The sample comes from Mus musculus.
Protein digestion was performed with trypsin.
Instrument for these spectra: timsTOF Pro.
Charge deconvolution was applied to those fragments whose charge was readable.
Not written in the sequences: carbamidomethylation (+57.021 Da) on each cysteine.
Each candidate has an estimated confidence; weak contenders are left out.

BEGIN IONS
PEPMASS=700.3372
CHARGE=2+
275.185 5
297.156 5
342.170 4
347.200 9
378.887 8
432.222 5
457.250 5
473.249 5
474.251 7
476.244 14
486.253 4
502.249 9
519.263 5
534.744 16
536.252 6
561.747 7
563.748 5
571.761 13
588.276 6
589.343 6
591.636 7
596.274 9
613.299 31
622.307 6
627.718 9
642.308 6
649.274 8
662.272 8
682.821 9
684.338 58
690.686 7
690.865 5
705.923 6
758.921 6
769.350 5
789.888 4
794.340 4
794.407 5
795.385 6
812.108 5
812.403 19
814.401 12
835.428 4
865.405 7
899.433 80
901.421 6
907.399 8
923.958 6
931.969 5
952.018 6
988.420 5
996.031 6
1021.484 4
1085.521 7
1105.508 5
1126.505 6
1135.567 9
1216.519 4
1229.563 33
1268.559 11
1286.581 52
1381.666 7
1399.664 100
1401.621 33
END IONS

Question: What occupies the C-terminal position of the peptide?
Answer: Arginine (R)

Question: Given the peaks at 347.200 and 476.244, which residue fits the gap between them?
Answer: The gap equals 129.044 and corresponds to glutamate (E), which has a residue mass of 129.043.

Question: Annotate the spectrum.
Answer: 1399.664 is precursor, 899.433 is y8, 684.338 is y6, 1286.581 is y12, 1229.563 is y11, 613.299 is y5, 812.403 is y7, 534.744 is y9-NH3^2+, 476.244 is y4, 571.761 is y10^2+, 1268.559 is y12-H2O, 347.200 is y3, 596.274 is y5-NH3, 907.399 is b9-NH3, 1085.521 is y9, 795.385 is y7-NH3, 588.276 is b6, 297.156 is b4-H2O, 769.350 is b8-H2O

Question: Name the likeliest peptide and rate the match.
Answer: LGSGWSQAHEATR (0.99)

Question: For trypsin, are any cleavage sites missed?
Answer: There are none.

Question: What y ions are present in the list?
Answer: y3, y4, y5, y6, y7, y8, y9, y10, y11 and y12.

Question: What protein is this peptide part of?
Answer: Ciliary microtubule-associated protein 2 (Cimap2, A2AVQ5), residues 85 to 97.